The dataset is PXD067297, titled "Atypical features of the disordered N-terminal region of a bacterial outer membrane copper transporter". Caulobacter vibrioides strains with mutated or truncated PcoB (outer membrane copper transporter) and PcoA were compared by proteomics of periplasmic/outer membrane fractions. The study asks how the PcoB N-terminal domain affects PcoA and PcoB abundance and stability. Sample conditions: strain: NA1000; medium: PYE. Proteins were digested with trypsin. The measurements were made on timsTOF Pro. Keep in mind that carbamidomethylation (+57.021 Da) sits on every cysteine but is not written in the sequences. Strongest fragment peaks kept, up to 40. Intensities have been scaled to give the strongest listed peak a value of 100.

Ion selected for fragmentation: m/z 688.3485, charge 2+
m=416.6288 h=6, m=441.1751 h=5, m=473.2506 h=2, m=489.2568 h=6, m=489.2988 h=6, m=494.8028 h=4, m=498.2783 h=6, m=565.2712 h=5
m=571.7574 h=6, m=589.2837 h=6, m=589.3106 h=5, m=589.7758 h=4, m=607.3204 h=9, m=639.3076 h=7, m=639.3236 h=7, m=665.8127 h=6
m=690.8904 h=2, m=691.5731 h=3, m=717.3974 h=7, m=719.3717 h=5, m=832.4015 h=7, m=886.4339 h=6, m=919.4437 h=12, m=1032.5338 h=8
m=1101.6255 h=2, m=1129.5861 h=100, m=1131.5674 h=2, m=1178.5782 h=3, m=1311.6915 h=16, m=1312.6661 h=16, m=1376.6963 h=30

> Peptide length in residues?
It has 12 residues.

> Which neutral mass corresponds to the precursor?
Subtract 1.00728 from the m/z and multiply the result by 2: 1374.682 Da.

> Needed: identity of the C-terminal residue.
It is arginine (R).

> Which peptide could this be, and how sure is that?
VM(ox)PISDKLEGDR (confidence 99%)

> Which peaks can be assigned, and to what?
mz,ion
589.28,y5
717.40,y6
832.40,y7
919.44,y8
1032.53,y9
1129.59,y10

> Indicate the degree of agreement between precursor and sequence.
Calculation gives m/z 688.3479, hence an error of +0.8 ppm.

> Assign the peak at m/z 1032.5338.
m/z 1032.5338 is assigned as y9, that is, the last 9 residues (ISDKLEGDR), charge 1+.

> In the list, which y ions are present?
y5, y6, y7, y8, y9 and y10.

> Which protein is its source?
Tellurium resistance protein terC (CCNA_03796, A0A0H3CD83), residues 181 to 192.